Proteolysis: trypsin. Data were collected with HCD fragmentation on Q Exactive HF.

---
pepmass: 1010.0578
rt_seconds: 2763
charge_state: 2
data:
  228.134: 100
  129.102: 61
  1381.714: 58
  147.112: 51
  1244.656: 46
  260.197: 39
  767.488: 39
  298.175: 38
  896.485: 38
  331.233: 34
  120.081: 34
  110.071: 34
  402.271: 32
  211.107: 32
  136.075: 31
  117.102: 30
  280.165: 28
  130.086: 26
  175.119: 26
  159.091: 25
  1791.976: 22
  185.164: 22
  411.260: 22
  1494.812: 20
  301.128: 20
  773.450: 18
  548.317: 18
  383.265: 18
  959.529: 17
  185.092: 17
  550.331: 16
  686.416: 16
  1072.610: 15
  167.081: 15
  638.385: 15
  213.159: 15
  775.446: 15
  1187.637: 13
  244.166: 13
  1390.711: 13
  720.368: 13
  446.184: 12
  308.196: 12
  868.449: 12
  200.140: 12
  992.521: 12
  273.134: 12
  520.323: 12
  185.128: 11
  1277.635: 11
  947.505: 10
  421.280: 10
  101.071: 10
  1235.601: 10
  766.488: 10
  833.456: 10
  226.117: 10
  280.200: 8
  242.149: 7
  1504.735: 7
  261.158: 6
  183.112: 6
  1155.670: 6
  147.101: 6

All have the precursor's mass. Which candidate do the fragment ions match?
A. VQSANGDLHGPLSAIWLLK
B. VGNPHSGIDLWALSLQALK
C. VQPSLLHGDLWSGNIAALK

Answer C: VQPSLLHGDLWSGNIAALK. Looking at matched b and y ions, we get 5 for A, 3 for B and 20 for C.

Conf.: 0.99
Interpreted peaks: 101.071 [imm. Q]; 110.071 [imm. H]; 129.102 [y1-H2O]; 130.086 [y1-NH3]; 147.112 [y1]; 159.091 [imm. W]; 167.081 [internal PS-H2O]; 185.092 [internal PS]; 185.128 [internal IA]; 200.140 [a2]; 211.107 [b2-NH3]; 226.117 [internal QP]; 228.134 [b2]; 260.197 [y2]; 280.165 [internal PSL-H2O]; 298.175 [internal PSL]; 331.233 [y3]; 402.271 [y4]; 411.260 [internal PSLL]; 548.317 [internal PSLLH]; 638.385 [b6]; 686.416 [y7]; 773.450 [y8]; 775.446 [b7]; 896.485 [y17(2+)]; 947.505 [b9]; 959.529 [y9]; 1072.610 [y10]; 1187.637 [y11]; 1244.656 [y12]; 1381.714 [y13]; 1390.711 [b13]; 1494.812 [y14]; 1504.735 [b14]; 1791.976 [y17]